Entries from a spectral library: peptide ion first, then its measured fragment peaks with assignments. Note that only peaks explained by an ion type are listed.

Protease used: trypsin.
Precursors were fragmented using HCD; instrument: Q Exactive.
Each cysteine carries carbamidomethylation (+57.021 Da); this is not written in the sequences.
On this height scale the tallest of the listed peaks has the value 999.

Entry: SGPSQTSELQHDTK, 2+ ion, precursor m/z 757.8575
1058.515 <999> [y9]
685.831 <850> [y12++]
957.464 <631> [y8]
248.161 <466> [y2]
500.247 <392> [y4]
748.853 <371> [p-H2O++]
741.387 <266> [y6]
628.303 <255> [y5]
1273.599 <254> [y11]
714.347 <212> [y13++]
1267.563 <201> [b12]
311.136 <199> [b4-H2O]
313.152 <194> [internal PSQ]
363.187 <187> [y3]
1169.538 <185> [y10-NH3]
242.114 <180> [b3]
677.321 <176> [y12-NH3++]
870.432 <155> [y7]
185.092 <153> [internal PS]
1186.572 <152> [y10]
676.819 <145> [y12-H2O++]
457.203 <141> [b5]
147.113 <134> [y1]
439.197 <130> [b5-H2O]
157.097 <127> [internal PS-CO]
295.141 <124> [internal PSQ-H2O]
611.283 <119> [y5-NH3]
329.147 <119> [b4]
129.103 <106> [y1-H2O]
540.238 <104> [b6-H2O]
167.082 <103> [internal PS-H2O]
541.231 <98> [b6-NH3]
101.071 <97> [imm. Q]
1152.545 <94> [b11]
230.113 <91> [internal QT]
1040.497 <58> [y9-H2O]
593.793 <55> [y10++]
705.839 <54> [y13-NH3++]
224.102 <52> [b3-H2O]
585.278 <52> [y10-NH3++]
637.310 <45> [y11++]
Conf.: 0.99

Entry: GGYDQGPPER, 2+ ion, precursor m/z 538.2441
136.076 <999> [imm. Y]
555.290 <763> [y5]
498.268 <445> [y4]
798.375 <348> [y7]
683.349 <291> [y6]
666.321 <140> [y6-NH3]
279.097 <125> [internal YD]
393.140 <123> [b4]
175.119 <118> [y1]
278.115 <115> [b3]
401.215 <89> [y3]
781.345 <53> [y7-NH3]
244.093 <52> [internal DQ]
193.098 <50> [internal GY-CO]
333.172 <48> [y6-H2O++]
304.161 <41> [y2]
481.241 <34> [y4-NH3]
336.119 <34> [internal GYD]
101.072 <34> [imm. Q]
961.442 <26> [y8]
251.104 <24> [internal YD-CO]
529.240 <24> [p-H2O++]
780.371 <23> [y7-H2O]
560.215 <22> [b6-H2O]
115.051 <22> [b2]
221.092 <13> [internal GY]
375.130 <13> [b4-H2O]
665.334 <13> [y6-H2O]
301.115 <13> [internal DQG]
503.192 <13> [b5-H2O]
578.223 <12> [b6]
504.174 <10> [b5-NH3]
Conf.: 0.99

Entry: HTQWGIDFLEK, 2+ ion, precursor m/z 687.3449
110.072 <999> [imm. H]
239.114 <527> [b2]
678.341 <513> [p-H2O++]
120.081 <353> [imm. F]
147.113 <338> [y1]
838.388 <282> [b7]
258.146 <281> [y2-H2O]
276.156 <263> [y2]
1007.519 <244> [y8]
129.103 <223> [y1-H2O]
536.309 <209> [y4]
1236.631 <204> [y10]
985.449 <196> [b8]
821.444 <192> [y7]
1118.554 <189> [y9-NH3]
130.087 <184> [y1-NH3]
820.377 <147> [b7-H2O]
1135.580 <127> [y9]
651.336 <113> [y5]
389.243 <101> [y3]
967.445 <98> [b8-H2O]
1080.519 <85> [b9-H2O]
211.119 <83> [a2]
390.205 <82> [internal FLE]
723.355 <76> [b6]
230.114 <73> [internal TQ]
553.250 <71> [b4]
367.171 <62> [b3]
1227.590 <61> [b10]
102.055 <57> [imm. E]
1117.564 <52> [y9-H2O]
610.273 <52> [b5]
957.455 <50> [a8]
159.092 <49> [imm. W]
Conf.: 0.99